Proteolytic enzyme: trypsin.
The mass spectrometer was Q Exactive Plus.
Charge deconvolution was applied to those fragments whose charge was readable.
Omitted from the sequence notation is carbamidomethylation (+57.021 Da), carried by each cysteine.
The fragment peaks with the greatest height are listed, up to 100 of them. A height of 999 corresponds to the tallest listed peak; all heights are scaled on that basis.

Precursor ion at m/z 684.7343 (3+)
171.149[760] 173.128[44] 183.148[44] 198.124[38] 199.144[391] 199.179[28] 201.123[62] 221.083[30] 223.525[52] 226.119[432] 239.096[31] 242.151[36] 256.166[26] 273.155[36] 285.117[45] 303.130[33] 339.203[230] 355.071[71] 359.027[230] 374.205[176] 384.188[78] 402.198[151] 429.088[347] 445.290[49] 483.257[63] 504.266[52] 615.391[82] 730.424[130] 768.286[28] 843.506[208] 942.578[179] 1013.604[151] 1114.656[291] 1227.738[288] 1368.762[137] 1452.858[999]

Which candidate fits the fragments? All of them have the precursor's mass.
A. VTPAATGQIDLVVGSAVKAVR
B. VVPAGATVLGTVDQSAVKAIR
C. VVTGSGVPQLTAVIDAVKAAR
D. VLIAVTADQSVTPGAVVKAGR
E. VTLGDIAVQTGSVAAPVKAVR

C
Compare the matched b and y ions: 1 for A, 1 for B, 10 for C, 0 for D and 1 for E.

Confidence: 0.99
Explained peaks:
- a2, 171.149
- internal VT-CO, 173.128
- internal PQ-CO, 198.124
- b2, 199.144
- internal VT, 201.123
- internal PQ, 226.119
- internal QL, 242.151
- internal TGSG, 303.130
- b4-H2O, 339.203
- y4, 445.290
- b6-H2O, 483.257
- y6, 615.391
- y7, 730.424
- y8, 843.506
- y9, 942.578
- y10, 1013.604
- y11, 1114.656
- y12, 1227.738
- y14, 1452.858